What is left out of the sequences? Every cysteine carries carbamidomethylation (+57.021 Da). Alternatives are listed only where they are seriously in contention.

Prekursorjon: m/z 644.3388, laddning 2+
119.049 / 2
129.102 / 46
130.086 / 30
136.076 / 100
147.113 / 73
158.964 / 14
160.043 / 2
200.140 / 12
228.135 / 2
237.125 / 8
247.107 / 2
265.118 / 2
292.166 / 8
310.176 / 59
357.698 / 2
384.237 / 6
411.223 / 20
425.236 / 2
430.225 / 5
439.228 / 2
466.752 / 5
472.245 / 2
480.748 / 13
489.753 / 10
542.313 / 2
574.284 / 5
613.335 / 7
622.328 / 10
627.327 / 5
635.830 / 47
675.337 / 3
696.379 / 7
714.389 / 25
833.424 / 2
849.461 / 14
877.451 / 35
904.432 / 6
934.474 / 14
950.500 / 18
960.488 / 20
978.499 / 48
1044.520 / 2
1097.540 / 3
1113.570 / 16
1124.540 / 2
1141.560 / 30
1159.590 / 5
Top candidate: NIRGTATYTYK, probability 0.99
PTMs: none | Theoretical neutral mass: 1286.6619 Da | Backbone bonds with an ion: 8 of 10 | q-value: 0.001 | Source protein: Vitellogenin-A1 (LOC108714181, A0A1L8GLM1) | Location: 213-223 | Taxon: Xenopus laevis
Fragment annotation:
ion	m/z
y1	147.113
y2	310.176
y3	411.223
y4	574.284
y5	675.337
y8	904.432
b2	228.135
b3	384.237
b5	542.313
b6	613.335
b7	714.389
b7++	357.698
b8	877.451
b8++	439.228
b9	978.499
b9++	489.753
b10	1141.560
y1-H2O	129.102
y1-NH3	130.086
y2-H2O	292.166
b7-H2O	696.379
b8-H2O++	430.225
b9-H2O	960.488
b9-H2O++	480.748
b10-NH3	1124.540
a2	200.140
a8	849.461
a9	950.500
a10	1113.570
precursor-NH3++	635.830
int(TY-CO)	237.125
int(TY-H2O)	247.107
int(TY)	265.118
imm. Y	136.076

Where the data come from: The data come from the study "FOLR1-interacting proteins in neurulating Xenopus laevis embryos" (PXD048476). Source species: Xenopus laevis. Proteins were proteolysed with trypsin. The experiment used Q Exactive as its mass spectrometer.